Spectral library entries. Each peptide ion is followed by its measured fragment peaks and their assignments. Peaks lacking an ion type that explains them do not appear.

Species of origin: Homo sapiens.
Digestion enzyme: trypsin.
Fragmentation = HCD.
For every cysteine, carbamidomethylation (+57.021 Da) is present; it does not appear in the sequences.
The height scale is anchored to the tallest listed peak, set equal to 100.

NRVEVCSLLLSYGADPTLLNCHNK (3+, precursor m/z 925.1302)
mz:110.072 ab:6 imm(H)
mz:129.102 ab:14 y1-H2O+
mz:136.076 ab:52 imm(Y)
mz:147.113 ab:5 y1+
mz:227.173 ab:5 internal LL
mz:251.102 ab:8 internal SY
mz:261.156 ab:19 y2+
mz:312.191 ab:5 internal PTL
mz:398.216 ab:7 y3+
mz:407.155 ab:17 internal YGAD
mz:423.200 ab:7 b7++
mz:470.739 ab:31 b8-H2O++
mz:479.740 ab:29 b8++
mz:536.285 ab:31 b9++
mz:548.782 ab:100 y9++
mz:592.827 ab:10 b10++
mz:598.332 ab:7 b5+
mz:606.295 ab:17 y10++
mz:627.329 ab:5 b11-H2O++
mz:627.836 ab:20 b11-NH3++
mz:636.341 ab:23 b11++
mz:670.323 ab:9 y12++
mz:672.286 ab:29 y5+
mz:751.858 ab:8 y13++
mz:758.374 ab:9 b6+
mz:785.381 ab:16 y6+
mz:786.364 ab:10 y14-H2O++
mz:845.386 ab:20 b7+
mz:898.460 ab:8 y7+
mz:919.453 ab:10 precursor-NH3+++
mz:958.478 ab:51 b8+
mz:999.497 ab:18 y8+
mz:1071.563 ab:60 b9+
mz:1096.560 ab:87 y9+
mz:1184.646 ab:41 b10+
mz:1211.564 ab:22 y10+
mz:1253.652 ab:10 b11-H2O+
mz:1271.673 ab:19 b11+
mz:1282.615 ab:9 y11+
mz:1339.644 ab:42 y12+
mz:1589.713 ab:21 y14+
ID confidence: 99%

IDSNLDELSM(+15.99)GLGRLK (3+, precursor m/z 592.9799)
mz:102.056 ab:10 imm(E)
mz:129.103 ab:48 y1-H2O+
mz:130.087 ab:35 y1-NH3+
mz:143.118 ab:24 internal GL-CO
mz:147.113 ab:47 y1+
mz:171.113 ab:11 internal GL
mz:185.056 ab:8 internal DS-H2O
mz:200.140 ab:13 y3-NH3++
mz:201.124 ab:84 a2+
mz:202.083 ab:44 internal SN
mz:203.066 ab:10 internal DS
mz:228.135 ab:13 internal NL
mz:229.119 ab:100 b2+
mz:245.078 ab:15 internal DE
mz:260.199 ab:17 y2+
mz:298.141 ab:9 b3-H2O+
mz:299.100 ab:9 internal DSN-H2O
mz:315.167 ab:8 internal SNL
mz:316.151 ab:8 b3+
mz:317.109 ab:20 internal DSN
mz:358.164 ab:15 internal LDE
mz:412.183 ab:11 b4-H2O+
mz:413.167 ab:9 b4-NH3+
mz:416.297 ab:8 y3+
mz:430.195 ab:21 b4+
mz:439.253 ab:14 y8++
mz:473.326 ab:33 y4+
mz:495.793 ab:12 y9++
mz:528.314 ab:9 y10-CH4SO++
mz:560.314 ab:21 y10++
mz:585.830 ab:15 y11-CH4SO++
mz:617.826 ab:41 y11++
mz:643.429 ab:40 y6+
mz:674.368 ab:29 y12++
mz:699.390 ab:11 y13-CH4SO++
mz:726.464 ab:15 y7-CH4SO+
mz:731.398 ab:17 y13++
mz:731.894 ab:21 y13++ iso1
mz:742.909 ab:44 y14-CH4SO++
mz:765.899 ab:12 y14-H2O++
mz:774.908 ab:72 y14++
mz:790.461 ab:15 y7+
mz:800.422 ab:41 y15-CH4SO++
mz:823.415 ab:15 y15-H2O++
mz:823.919 ab:27 y15-NH3++
mz:832.420 ab:100 y15++
mz:877.492 ab:37 y8+
mz:926.583 ab:12 y9-CH4SO+
mz:990.589 ab:13 y9+
mz:1119.615 ab:11 y10+
mz:1170.652 ab:13 y11-CH4SO+
mz:1234.663 ab:15 y11+
ID confidence: 99%